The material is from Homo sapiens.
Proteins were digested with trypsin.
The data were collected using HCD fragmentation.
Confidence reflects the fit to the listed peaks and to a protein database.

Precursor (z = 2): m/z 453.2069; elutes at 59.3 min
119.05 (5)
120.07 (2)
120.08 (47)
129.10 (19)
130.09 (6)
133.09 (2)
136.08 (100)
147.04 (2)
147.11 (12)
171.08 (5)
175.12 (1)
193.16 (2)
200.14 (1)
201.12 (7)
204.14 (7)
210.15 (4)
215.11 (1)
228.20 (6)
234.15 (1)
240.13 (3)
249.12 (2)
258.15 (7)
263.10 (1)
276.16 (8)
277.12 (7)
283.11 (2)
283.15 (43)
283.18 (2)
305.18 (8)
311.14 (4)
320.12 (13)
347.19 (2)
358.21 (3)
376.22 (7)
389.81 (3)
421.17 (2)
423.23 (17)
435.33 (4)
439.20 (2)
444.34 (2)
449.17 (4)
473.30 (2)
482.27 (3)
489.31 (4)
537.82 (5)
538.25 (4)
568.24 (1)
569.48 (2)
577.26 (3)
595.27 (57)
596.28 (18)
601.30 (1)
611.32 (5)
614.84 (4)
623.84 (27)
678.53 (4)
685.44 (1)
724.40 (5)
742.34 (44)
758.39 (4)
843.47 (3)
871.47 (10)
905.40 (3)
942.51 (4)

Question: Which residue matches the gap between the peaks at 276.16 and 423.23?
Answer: The step is 147.07; phenylalanine (F) has residue mass 147.07 and matches it.

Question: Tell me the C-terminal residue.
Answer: K (lysine).

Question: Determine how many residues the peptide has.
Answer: 7 residues long.

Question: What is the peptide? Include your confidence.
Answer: YFGDFEK (confidence 99%)

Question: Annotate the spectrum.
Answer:
* 120.08 = Imm-F
* 129.10 = y1-H2O+
* 130.09 = y1-NH3+
* 136.08 = Imm-Y
* 147.11 = y1+
* 249.12 = internal-FE-CO
* 258.15 = y2-H2O+
* 263.10 = internal-DF
* 276.16 = y2+
* 277.12 = internal-FE
* 283.15 = a2+
* 311.14 = b2+
* 320.12 = internal-FGD
* 423.23 = y3+
* 449.17 = internal-GDFE
* 538.25 = y4+
* 577.26 = y5-H2O+
* 595.27 = y5+
* 742.34 = y6+